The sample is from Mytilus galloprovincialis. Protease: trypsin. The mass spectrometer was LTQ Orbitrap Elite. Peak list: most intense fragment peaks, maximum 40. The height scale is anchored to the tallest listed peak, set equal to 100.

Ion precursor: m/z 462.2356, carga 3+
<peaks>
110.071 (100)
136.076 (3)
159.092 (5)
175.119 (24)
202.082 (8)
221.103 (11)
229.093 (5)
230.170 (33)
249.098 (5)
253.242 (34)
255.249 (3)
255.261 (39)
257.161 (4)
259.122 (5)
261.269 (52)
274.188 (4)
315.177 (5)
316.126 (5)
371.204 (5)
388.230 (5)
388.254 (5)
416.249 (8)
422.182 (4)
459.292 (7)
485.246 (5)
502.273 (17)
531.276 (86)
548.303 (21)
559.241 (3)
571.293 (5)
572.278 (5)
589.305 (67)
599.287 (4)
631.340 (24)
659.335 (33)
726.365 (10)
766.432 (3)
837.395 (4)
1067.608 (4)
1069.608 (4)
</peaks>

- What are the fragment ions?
  175.119 -> y1+ +R, 274.188 -> y2+ +V, 388.230 -> y3+ +N, 502.273 -> y4+ +N, 589.305 -> y5+ +S, 726.365 -> y6+ +H, 416.249 -> b1+ +[TMT6plex]-W, 531.276 -> b2+ +D, 659.335 -> b3+ +Q, 257.161 -> y2-NH3+, 371.204 -> y3-NH3+, 485.246 -> y4-NH3+, 571.293 -> y5-H2O+, 572.278 -> y5-NH3+, 837.395 -> y7-NH3+, 388.254 -> a1+, 631.340 -> a3+, 202.082 -> int SN, 229.093 -> int NN, 316.126 -> int SNN, 110.071 -> imm(H), 159.092 -> imm(W), 230.170 -> tag ion

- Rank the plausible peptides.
  [TMT6plex]-WDQHSNNVR
Certainty: 0.99
Next best: n/a